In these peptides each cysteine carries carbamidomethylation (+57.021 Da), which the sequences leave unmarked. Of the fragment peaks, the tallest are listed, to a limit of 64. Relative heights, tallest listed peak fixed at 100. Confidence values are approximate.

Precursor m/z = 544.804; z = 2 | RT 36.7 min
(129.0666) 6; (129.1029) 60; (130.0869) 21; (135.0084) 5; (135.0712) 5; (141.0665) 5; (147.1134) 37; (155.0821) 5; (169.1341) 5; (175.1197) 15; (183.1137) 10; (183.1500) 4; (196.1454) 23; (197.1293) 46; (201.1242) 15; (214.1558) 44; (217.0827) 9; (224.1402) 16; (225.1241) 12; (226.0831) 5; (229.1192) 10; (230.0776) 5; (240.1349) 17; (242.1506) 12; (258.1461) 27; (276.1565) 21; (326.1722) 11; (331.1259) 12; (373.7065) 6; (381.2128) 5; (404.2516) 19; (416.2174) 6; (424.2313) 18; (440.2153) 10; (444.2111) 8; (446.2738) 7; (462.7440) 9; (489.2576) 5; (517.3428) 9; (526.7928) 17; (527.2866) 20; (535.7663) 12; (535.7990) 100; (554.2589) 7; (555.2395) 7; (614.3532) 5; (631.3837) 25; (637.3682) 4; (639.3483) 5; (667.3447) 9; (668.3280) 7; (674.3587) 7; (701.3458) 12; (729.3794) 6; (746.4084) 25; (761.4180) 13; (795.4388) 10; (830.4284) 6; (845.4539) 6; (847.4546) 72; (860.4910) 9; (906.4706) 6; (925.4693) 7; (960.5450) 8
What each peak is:
147.1134,y1 +K
276.1565,y2 +E
404.2516,y3 +K
631.3837,y5 +NL
746.4084,y6 +D
373.7065,y6(2+)
847.4546,y7 +T
424.2313,y7(2+)
960.5450,y8 +L
242.1506,b2 +QL
129.1029,y1-H2O
130.0869,y1-NH3
258.1461,y2-H2O
614.3532,y5-NH3
729.3794,y6-NH3
830.4284,y7-NH3
224.1402,b2-H2O
225.1241,b2-NH3
326.1722,b3-NH3
440.2153,b4-H2O
554.2589,b5-H2O
555.2395,b5-NH3
667.3447,b6-H2O
668.3280,b6-NH3
795.4388,b7-H2O
925.4693,b8-NH3
462.7440,b8-H2O(2+)
214.1558,a2
535.7990,prec-H2O(2+)
217.0827,TD internal
230.0776,DN internal
331.1259,TDN internal
444.2111,LTDN internal
Candidates:
* QLTDNLKEK: high
Modified residues: none | Molecular formula: C46H81N13O17 | Theoretical neutral mass: 1087.5873 Da | Share of listed intensity explained: 67% | Cleavages seen: 7 of 8 | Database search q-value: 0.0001 | Protein match: CD109 antigen (CD109, Q6YHK3) | Location: 944-952 | Taxon: Homo sapiens | Order not fixed by the main ion series: N5-L6

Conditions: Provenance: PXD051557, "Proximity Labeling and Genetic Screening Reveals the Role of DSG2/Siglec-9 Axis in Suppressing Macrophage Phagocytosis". Species of origin: Homo sapiens. Sample conditions: strain: A375 melanoma cell line; material: cells; extract: streptavidin enrichment of biotinylated proteins. Digestion enzyme: trypsin. Instrument and fragmentation method: Q Exactive, HCD.